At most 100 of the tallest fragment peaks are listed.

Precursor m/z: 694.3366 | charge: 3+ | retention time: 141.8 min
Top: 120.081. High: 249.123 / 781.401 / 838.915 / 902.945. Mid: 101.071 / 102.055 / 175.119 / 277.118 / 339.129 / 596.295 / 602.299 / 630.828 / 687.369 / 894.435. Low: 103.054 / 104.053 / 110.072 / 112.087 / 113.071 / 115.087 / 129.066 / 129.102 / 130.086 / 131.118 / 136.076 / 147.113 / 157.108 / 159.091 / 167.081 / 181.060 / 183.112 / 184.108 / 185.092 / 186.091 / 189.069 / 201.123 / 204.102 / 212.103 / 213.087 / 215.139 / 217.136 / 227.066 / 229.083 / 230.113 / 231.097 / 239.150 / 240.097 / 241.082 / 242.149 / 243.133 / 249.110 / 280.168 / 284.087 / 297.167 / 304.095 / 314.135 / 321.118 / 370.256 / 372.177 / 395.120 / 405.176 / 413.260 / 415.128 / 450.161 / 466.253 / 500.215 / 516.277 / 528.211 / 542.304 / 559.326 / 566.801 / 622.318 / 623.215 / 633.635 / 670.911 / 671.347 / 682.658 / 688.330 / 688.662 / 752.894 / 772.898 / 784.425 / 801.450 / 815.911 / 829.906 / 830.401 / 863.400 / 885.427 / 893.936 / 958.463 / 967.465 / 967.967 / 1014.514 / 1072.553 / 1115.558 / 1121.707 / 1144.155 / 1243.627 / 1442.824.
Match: FEQDGMLQTTELEEVRR
Probability correct: 99%
Chemical formula: C87H141N25O32S
Intensity explained: 76%
Bonds covered: 12 of 16
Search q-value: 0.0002
Residues whose order the peaks leave open: T10-E11, L12-E13, E14-R16
What each peak is: 120.081 (imm. F) | 838.915 (y14^2) | 902.945 (y15^2) | 249.123 (a2) | 781.401 (y13^2) | 277.118 (b2) | 175.119 (y1) | 101.071 (imm. Q) | 894.435 (y15-17^2) | 602.299 (y15^3) | 687.369 (y11^2) | 102.055 (imm. E) | 630.828 (y10^2) | 104.053 (imm. M) | 752.894 (y12^2) | 622.318 (y10-17^2) | 688.662 (parent-17^3) | 566.801 (y9^2) | 967.967 (y16^2 M+1) | 112.087 (imm. R-17) | 893.936 (y15-18^2) | 958.463 (y16-18^2) | 688.330 (parent-18^3) | 405.176 (b3) | 304.095 (int. DGM) | 967.465 (y16^2) | 242.149 (int. LQ) | 830.401 (y14-17^2) | 231.097 (int. TE) | 212.103 (int. QT-18) | 1243.627 (y10-17) | 559.326 (y4) | 542.304 (y4-17) | 213.087 (int. TE-18) | 516.277 (y8^2) | 829.906 (y14-18^2) | 230.113 (int. QT) | 189.069 (int. GM) | 215.139 (int. EL-28) | 157.108 (y1-18) | 671.347 (y5-17) | 1115.558 (y9-17) | 784.425 (y6-17) | 280.168 (y4^2) | 801.450 (y6) | 243.133 (int. EL) | 1014.514 (y8-17) | 372.177 (int. ELE) | 413.260 (y3-17)

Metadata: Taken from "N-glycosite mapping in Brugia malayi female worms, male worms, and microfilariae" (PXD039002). The analysed material came from Brugia malayi. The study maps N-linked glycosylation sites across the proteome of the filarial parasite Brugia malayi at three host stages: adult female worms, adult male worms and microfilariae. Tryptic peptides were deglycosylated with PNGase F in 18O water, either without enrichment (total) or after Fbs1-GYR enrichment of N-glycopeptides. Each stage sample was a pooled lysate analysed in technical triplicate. Protease: trypsin. Instrument: Q Exactive.